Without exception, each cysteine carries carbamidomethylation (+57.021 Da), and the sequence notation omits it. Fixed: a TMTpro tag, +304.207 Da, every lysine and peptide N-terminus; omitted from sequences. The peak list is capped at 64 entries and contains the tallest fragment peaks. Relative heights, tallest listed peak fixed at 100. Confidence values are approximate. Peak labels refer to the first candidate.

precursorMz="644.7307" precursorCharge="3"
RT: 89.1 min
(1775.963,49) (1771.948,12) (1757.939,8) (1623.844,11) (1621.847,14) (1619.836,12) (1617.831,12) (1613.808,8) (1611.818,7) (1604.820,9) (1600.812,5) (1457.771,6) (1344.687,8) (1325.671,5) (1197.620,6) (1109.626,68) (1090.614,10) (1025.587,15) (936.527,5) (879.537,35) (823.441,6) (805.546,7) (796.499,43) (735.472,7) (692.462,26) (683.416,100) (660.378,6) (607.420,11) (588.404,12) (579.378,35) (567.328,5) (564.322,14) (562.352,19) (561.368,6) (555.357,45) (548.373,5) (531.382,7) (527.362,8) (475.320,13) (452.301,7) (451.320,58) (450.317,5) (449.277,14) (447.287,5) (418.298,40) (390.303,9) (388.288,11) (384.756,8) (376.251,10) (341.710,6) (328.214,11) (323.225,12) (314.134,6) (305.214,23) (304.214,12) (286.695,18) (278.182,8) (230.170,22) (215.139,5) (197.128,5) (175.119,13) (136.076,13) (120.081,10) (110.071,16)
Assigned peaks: 110.071 immonium H; 197.128 internal LT-H2O; 215.139 internal LT; 278.182 b2 2+; 305.214 whole tag; 390.303 a1; 418.298 b1; 449.277 b5 2+; 451.320 y1; 527.362 a2; 555.357 b2; 561.368 y2-H2O; 562.352 y2-NH3; 564.322 b7 2+; 579.378 y2; 683.416 b3; 692.462 y3; 796.499 b4; 805.546 y4; 879.537 b5-H2O; 1109.626 b7-H2O
Ranking:
  LHQLTETLIQK: 0.99
Chemical formula: C75[13C]14H152N18[15N]4O24
Explained intensity: 57%
Residues the ladder does not order: E6-T7

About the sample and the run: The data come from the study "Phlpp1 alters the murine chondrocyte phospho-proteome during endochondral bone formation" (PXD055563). The sample was obtained from Mus musculus. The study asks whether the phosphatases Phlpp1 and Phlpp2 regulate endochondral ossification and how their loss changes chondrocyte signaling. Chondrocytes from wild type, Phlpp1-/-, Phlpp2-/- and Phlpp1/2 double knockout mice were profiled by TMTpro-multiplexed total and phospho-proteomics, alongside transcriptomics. The sample: material: chondrocytes; extract: total protein (unenriched); fraction: 06. Proteolytic enzyme: trypsin. Tandem mass spectra were obtained on Orbitrap Fusion Lumos.